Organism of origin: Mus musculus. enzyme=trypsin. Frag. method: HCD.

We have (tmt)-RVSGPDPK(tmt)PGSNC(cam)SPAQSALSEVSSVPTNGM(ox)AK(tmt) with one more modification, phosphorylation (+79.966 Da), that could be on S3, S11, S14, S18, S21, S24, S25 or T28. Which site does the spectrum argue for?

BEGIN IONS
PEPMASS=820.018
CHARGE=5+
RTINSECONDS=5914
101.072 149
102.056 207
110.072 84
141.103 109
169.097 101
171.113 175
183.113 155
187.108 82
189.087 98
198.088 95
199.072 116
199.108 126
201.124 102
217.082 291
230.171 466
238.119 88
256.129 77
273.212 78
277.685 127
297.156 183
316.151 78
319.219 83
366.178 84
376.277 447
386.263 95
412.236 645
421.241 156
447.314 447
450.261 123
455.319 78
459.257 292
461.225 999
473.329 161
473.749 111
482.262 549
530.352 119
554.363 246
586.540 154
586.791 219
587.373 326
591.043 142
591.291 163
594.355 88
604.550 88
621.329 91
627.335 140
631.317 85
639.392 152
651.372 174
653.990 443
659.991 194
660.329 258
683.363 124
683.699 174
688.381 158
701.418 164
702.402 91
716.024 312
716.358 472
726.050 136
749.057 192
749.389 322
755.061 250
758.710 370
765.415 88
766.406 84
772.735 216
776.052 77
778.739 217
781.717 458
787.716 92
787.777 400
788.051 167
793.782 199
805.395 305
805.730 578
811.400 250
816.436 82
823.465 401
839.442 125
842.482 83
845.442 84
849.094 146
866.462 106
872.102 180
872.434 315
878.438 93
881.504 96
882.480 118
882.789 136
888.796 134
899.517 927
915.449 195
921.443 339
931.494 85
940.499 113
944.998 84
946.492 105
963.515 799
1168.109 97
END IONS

Checked against b8³⁺ at 459.257, b6²⁺ at 461.225 and b6 at 921.443: S3 fits, no fit for S11. For b8³⁺ at 459.257, b6²⁺ at 461.225 and b6 at 921.443, S3 gives a match and placement on S14 gives none. The ions b6²⁺ at 461.225, b17³⁺ at 758.710 and b6 at 921.443 fit S3 and not S18. The modification is placed on S3, which gives (tmt)-RVS(ph)GPDPK(tmt)PGSNC(cam)SPAQSALSEVSSVPTNGM(ox)AK(tmt).

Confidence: 0.99
Ion assignments:
- b6²⁺, 461.225
- y7-CH4SO, 899.517
- y7, 963.515
- b6-H3PO4²⁺, 412.236
- y7²⁺, 482.262
- b16³⁺+i, 716.358
- tag ion, 230.171
- y1, 376.277
- y2, 447.314
- b6-H3PO4, 823.465
- b17³⁺, 758.710
- b6, 921.443
- y4-CH4SO, 587.373
- b16³⁺, 716.024
- b8³⁺, 459.257
- b14³⁺+i, 660.329
- b19³⁺, 811.400
- b3-H3PO4, 554.363
- E immonium, 102.056
- b14³⁺, 659.991
- internal PAQ, 297.156
- y4, 651.372
- b18³⁺+i, 788.051
- y5-CH4SO, 701.418
- b8²⁺, 688.381
- b8-H3PO4²⁺, 639.392
- Q immonium, 101.072
- b20³⁺, 849.094
- b3-H3PO4²⁺, 277.685
- y7-CH4SO²⁺, 450.261
- y3-CH4SO, 530.352
- b14-H3PO4²⁺, 940.499
- y7-NH3²⁺, 473.749
- y6, 866.462
- y7-NH3, 946.492
- b18³⁺, 787.716
- internal SPA-H2O, 238.119
- y3, 594.355
- y5, 765.415
- internal SEV, 316.151
- internal SPA, 256.129